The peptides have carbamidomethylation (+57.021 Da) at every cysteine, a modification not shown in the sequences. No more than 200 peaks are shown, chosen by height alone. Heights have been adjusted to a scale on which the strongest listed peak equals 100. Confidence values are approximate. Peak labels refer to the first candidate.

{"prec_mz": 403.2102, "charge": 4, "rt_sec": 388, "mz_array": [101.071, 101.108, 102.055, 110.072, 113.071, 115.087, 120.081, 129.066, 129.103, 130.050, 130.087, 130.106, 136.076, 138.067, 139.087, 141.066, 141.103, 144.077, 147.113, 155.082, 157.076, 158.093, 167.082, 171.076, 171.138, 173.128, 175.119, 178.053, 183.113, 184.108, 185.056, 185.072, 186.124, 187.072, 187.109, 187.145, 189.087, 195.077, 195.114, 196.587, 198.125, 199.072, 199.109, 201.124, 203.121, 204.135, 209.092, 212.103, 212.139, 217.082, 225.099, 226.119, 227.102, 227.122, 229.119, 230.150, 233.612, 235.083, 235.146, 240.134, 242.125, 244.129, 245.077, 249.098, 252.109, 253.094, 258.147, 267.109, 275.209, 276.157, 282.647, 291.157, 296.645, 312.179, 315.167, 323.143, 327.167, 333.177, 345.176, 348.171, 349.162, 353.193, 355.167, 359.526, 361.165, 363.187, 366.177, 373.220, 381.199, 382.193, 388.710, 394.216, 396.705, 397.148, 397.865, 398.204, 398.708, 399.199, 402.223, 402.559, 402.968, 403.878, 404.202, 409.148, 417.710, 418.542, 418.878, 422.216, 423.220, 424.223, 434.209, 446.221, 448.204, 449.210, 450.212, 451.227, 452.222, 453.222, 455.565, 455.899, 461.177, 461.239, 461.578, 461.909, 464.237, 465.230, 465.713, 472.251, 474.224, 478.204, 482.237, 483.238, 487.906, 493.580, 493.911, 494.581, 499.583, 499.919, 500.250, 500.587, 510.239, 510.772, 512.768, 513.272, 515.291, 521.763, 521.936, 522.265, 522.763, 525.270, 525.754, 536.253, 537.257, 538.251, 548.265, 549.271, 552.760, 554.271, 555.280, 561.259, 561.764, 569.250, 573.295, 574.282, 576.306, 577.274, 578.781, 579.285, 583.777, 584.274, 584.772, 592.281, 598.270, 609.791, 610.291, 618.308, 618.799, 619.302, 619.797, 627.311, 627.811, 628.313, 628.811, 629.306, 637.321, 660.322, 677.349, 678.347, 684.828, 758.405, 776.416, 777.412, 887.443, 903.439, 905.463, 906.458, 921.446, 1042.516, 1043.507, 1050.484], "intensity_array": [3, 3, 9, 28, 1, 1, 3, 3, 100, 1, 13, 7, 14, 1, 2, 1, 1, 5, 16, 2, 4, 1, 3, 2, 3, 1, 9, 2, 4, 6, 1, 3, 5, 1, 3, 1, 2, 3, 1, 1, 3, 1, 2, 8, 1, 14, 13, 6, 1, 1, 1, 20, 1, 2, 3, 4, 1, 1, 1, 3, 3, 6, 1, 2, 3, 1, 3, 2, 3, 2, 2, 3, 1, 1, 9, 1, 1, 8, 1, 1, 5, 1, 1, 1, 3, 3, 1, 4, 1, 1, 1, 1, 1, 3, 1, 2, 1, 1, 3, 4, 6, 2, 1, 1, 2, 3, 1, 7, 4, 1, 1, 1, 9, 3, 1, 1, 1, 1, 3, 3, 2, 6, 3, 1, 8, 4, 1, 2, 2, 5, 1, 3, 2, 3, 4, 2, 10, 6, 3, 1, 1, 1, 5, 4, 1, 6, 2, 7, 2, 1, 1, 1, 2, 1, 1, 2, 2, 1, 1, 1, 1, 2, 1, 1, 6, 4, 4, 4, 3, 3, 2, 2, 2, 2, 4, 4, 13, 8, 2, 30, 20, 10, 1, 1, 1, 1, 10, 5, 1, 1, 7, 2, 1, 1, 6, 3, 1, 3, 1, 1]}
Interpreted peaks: 147.113 -> y1 +K, 204.135 -> y2 +G, 333.177 -> y3 +E, 448.204 -> y4 +D, 576.306 -> y5 +K, 677.349 -> y6 +T, 776.416 -> y7 +V, 388.710 -> y7^2, 905.463 -> y8 +E, 1042.516 -> y9 +H, 521.763 -> y9^2, 578.781 -> y10^2 +N, 627.311 -> y11^2 +P, 418.542 -> y11^3, 461.239 -> y12^3 +K, 499.583 -> y13^3 +D, 229.119 -> b2 +ID, 353.193 -> b6^2, 417.710 -> b7^2 +E, 129.103 -> y1-H2O, 130.087 -> y1-NH3, 186.124 -> y2-H2O, 187.109 -> y2-NH3, 315.167 -> y3-H2O, 660.322 -> y6-NH3, 758.405 -> y7-H2O, 887.443 -> y8-H2O, 618.308 -> y11-H2O^2, 618.799 -> y11-NH3^2, 573.295 -> b10-NH3^2, 201.124 -> a2, 327.167 -> int(TKD-H2O), 345.176 -> int(TKD), 349.162 -> int(PNH), 366.177 -> int(HEV), 474.224 -> int(TKDE), 478.204 -> int(PNHE), 577.274 -> int(PNHEV), 101.108 -> imm(K), 102.055 -> imm(E), 110.072 -> imm(H), 130.106 -> y1-H2O isotope, 418.878 -> y11^3 isotope, 449.210 -> y4 isotope, 450.212 -> y4 2nd isotope, 461.578 -> y12^3 isotope, 461.909 -> y12^3 2nd isotope, 499.919 -> y13^3 isotope, 500.250 -> y13^3 2nd isotope, 500.587 -> y13^3 3rd isotope, 522.265 -> y9^2 isotope, 522.763 -> y9^2 2nd isotope, 579.285 -> y10^2 isotope, 619.302 -> y11-NH3^2 isotope, 627.811 -> y11^2 isotope, 628.313 -> y11^2 2nd isotope, 628.811 -> y11^2 3rd isotope, 678.347 -> y6 isotope, 777.412 -> y7 isotope
Potential peptides:
#1 IDKPNHEVTKDEGK	99%
Chemical formula: C68H112N20O25
Theoretical neutral mass: 1608.8107 Da
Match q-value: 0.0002
Protein: Ras-related protein Rab-18 (PF3D7_0807300, Q7K6B0)
Protein positions: 126-139
Taxon: Plasmodium falciparum
Precursor neutral mass: 1608.812 Da
Order not fixed by the main ion series: none

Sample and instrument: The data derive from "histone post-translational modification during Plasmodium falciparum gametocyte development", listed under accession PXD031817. The specimen is from Plasmodium falciparum 3D7. The sample: strain: 3D7; material: gametocytes; extract: acid-extracted histones, in-gel digest. The proteins were cleaved with trypsin. Analysis was carried out on Q Exactive Plus.